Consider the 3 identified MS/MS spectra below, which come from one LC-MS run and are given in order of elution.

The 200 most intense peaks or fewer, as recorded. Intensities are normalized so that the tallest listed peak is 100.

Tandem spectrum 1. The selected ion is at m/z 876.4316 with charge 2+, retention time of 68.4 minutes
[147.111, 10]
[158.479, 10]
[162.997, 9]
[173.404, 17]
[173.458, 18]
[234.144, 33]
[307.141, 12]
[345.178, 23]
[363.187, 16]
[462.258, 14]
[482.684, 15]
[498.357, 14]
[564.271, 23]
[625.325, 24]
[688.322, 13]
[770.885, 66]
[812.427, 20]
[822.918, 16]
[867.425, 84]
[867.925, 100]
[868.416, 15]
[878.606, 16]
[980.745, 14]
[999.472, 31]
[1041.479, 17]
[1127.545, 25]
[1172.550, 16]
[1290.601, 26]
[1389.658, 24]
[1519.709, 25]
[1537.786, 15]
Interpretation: EGTDRNQVVQYVESK
Conf.: 90%
Not ruled out: none close
Matched intensity: 57%
Bond coverage: 6 of 14
Protein's organism: [Clostridium] asparagiforme
Peak annotations: [(867.93, "precursor-NH3 2+"), (867.43, "precursor-H2O 2+"), (234.14, "y2"), (999.47, "b9"), (1290.60, "b11"), (1127.55, "b10"), (625.33, "y5"), (1389.66, "b12"), (564.27, "b10 2+"), (345.18, "y3-H2O"), (363.19, "y3"), (462.26, "y4"), (147.11, "y1")]

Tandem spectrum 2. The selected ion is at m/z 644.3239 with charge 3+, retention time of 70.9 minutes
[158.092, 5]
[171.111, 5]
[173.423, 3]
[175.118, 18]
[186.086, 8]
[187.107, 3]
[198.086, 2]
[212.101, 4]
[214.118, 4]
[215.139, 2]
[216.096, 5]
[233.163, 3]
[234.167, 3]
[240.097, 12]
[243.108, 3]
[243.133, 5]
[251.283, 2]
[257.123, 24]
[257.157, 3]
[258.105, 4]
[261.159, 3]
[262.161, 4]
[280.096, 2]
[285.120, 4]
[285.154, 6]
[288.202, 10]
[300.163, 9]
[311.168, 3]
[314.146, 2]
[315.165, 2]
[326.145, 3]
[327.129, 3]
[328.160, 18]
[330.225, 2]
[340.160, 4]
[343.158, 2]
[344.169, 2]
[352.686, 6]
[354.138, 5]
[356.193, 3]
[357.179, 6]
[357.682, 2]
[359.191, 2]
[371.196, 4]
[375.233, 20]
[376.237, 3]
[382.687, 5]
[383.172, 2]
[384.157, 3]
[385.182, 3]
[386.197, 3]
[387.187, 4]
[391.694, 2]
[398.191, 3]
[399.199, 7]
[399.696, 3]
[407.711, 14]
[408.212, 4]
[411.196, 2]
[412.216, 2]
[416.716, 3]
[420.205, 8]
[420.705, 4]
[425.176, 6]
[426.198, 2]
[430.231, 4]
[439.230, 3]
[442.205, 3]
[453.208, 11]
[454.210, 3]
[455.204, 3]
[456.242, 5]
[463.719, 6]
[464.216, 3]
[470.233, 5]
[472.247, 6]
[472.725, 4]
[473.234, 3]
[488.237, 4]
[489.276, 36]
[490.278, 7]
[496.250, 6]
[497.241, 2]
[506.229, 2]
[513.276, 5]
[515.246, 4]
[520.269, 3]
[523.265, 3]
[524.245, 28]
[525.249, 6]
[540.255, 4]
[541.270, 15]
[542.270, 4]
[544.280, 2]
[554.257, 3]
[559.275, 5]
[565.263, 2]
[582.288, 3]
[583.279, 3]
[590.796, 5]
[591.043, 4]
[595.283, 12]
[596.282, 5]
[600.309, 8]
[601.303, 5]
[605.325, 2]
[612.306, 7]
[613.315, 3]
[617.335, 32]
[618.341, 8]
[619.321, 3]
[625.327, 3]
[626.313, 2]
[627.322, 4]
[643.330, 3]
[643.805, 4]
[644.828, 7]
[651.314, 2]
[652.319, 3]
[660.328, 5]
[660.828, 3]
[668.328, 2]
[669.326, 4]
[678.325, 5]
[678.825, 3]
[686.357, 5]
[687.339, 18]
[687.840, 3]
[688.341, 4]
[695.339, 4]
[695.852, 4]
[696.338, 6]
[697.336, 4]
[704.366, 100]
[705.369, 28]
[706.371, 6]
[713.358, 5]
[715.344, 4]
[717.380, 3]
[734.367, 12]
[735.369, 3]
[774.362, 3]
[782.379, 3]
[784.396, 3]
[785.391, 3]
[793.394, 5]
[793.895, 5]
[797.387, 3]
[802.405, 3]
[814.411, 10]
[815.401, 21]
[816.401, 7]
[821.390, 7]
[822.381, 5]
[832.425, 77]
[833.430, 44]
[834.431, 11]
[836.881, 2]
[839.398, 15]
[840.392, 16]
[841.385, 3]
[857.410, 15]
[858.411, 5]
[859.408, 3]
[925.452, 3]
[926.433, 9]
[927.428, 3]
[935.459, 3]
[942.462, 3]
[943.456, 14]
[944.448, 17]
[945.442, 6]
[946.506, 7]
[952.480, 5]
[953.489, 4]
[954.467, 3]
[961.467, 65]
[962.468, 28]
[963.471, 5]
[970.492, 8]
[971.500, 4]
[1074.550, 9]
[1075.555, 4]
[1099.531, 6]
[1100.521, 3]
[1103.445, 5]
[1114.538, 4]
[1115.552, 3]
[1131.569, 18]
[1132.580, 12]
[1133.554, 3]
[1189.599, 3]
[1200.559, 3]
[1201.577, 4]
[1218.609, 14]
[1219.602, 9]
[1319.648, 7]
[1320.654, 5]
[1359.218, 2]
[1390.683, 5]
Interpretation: AANAGGVATSGLEQSQNSLR
Conf.: 99%
Not ruled out: none close
Matched intensity: 72%
Bond coverage: 17 of 19
Protein's organism: [Clostridium] asparagiforme
Peak annotations: [(704.37, "y6"), (832.43, "y7"), (961.47, "y8"), (833.43, "y7 isotope"), (489.28, "y4"), (617.34, "y5"), (705.37, "y6 isotope"), (524.25, "b7-NH3"), (962.47, "y8 isotope"), (257.12, "b3"), (815.40, "y7-NH3"), (375.23, "y3"), (175.12, "y1"), (328.16, "b4"), (687.34, "y6-NH3"), (1131.57, "y10"), (944.45, "y8-NH3"), (857.41, "b11"), (839.40, "b11-H2O"), (541.27, "b7"), (1218.61, "y11"), (943.46, "y8-H2O"), (407.71, "y7-H2O 2+"), (1132.58, "y10 isotope"), (595.28, "b8-NH3"), (240.10, "b3-NH3"), (834.43, "y7 2nd isotope"), (288.20, "y2"), (814.41, "y7-H2O"), (1219.60, "y11 isotope"), (300.16, "y5-H2O 2+"), (1074.55, "y9"), (970.49, "b12"), (618.34, "y5 isotope"), (600.31, "y5-NH3"), (186.09, "int(AN)"), (612.31, "b8"), (1319.65, "y12"), (816.40, "y7-NH3 isotope"), (490.28, "y4 isotope"), (285.15, "int(AGGV)"), (352.69, "y6 2+"), (425.18, "b6-NH3"), (472.25, "y4-NH3"), (1099.53, "b13"), (525.25, "b7-NH3 isotope"), (706.37, "y6 2nd isotope"), (793.90, "y16-NH3 2+"), (713.36, "b9"), (952.48, "b12-H2O"), (1320.65, "y12 isotope"), (686.36, "y6-H2O"), (793.39, "y16-H2O 2+"), (1390.68, "y13"), (216.10, "int(QS)"), (513.28, "a7"), (963.47, "y8 2nd isotope"), (171.11, "int(VA)"), (858.41, "b11 isotope"), (660.33, "y12 2+"), (158.09, "y1-NH3"), (596.28, "b8-NH3 isotope"), (243.13, "int(LE)"), (971.50, "b12 isotope"), (688.34, "y6-NH3 isotope"), (1114.54, "y10-NH3"), (542.27, "b7 isotope"), (695.34, "b9-H2O"), (408.21, "y7-H2O 2+ isotope"), (214.12, "int(GGV)"), (387.19, "int(SGLE)"), (1201.58, "y11-NH3"), (258.11, "int(EQ)"), (1075.56, "y9 isotope"), (953.49, "b12-H2O isotope"), (695.85, "y13 2+"), (472.73, "y8-NH3 2+"), (782.38, "b10-H2O"), (802.41, "y16 2+"), (660.83, "y12 2+ isotope"), (385.18, "b5"), (442.21, "b6"), (859.41, "b11 2nd isotope"), (376.24, "y3 isotope"), (523.27, "b7-H2O"), (416.72, "y7 2+"), (243.11, "int(QN)"), (359.19, "int(VATS)"), (315.17, "int(NSL)"), (215.14, "int(LE-CO)"), (198.09, "int(QS-H2O)"), (314.15, "int(ANAG)")]

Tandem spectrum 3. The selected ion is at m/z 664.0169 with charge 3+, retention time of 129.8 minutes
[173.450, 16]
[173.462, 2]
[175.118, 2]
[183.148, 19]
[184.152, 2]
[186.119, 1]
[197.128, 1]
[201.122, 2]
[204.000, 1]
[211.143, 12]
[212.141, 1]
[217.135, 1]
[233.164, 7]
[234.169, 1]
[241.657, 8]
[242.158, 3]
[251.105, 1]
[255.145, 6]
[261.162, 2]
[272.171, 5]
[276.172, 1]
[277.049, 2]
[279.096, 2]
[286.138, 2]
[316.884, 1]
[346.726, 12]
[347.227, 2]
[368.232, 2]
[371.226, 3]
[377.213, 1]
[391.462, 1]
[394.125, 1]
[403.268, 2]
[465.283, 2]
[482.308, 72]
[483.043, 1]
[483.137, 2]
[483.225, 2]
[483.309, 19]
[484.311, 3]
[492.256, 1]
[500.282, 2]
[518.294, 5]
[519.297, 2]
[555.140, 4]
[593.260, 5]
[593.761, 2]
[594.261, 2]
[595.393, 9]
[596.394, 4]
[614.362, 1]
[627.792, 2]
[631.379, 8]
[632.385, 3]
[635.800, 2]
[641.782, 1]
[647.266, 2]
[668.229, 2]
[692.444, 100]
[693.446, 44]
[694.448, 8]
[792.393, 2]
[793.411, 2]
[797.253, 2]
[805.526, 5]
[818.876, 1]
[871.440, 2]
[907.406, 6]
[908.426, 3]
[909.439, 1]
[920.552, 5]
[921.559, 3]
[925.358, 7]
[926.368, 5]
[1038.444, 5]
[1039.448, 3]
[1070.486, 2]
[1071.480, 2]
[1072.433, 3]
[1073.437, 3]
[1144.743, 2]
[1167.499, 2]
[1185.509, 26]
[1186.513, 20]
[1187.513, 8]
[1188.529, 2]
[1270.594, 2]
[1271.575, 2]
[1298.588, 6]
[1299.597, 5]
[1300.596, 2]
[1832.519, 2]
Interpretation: LFKEIC[+58.0055]DYDLPLPLPR
Conf.: 90%
Not ruled out: none close
Protein's organism: [Clostridium] asparagiforme
Peak annotations: [(692.44, "y6"), (482.31, "y4"), (693.45, "y6 isotope"), (1185.51, "b9"), (1186.51, "b9 isotope"), (183.15, "int(LP-CO)"), (346.73, "y6 2+"), (211.14, "int(LP)"), (595.39, "y5"), (1187.51, "b9 2nd isotope"), (241.66, "y4 2+"), (631.38, "b5"), (694.45, "y6 2nd isotope"), (233.16, "a2"), (1298.59, "b10"), (255.15, "y2-NH3"), (593.26, "b9 2+"), (518.29, "b4"), (805.53, "y7"), (272.17, "y2"), (920.55, "y8"), (1299.60, "b10 isotope"), (596.39, "y5 isotope"), (555.14, "int(C[+58.0055]DYD)"), (921.56, "y8 isotope"), (632.39, "b5 isotope"), (371.23, "int(KEI)"), (242.16, "y4 2+ isotope"), (594.26, "b9 2+ 2nd isotope"), (1070.49, "b8"), (184.15, "int(LP-CO) isotope"), (347.23, "y6 2+ isotope"), (277.05, "int(C[+58.0055]D)"), (593.76, "b9 2+ isotope"), (1071.48, "b8 isotope"), (500.28, "b4-H2O"), (1300.60, "b10 2nd isotope"), (1167.50, "b9-H2O"), (1270.59, "a10"), (792.39, "b6"), (465.28, "y4-NH3"), (519.30, "b4 isotope"), (261.16, "b2"), (279.10, "int(DY)"), (403.27, "y7 2+"), (175.12, "y1"), (368.23, "y3-NH3"), (276.17, "int(FK)"), (394.13, "int(DYD)"), (234.17, "a2 isotope")]

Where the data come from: The enzyme used for digestion was trypsin. MS instrument: Orbitrap Fusion.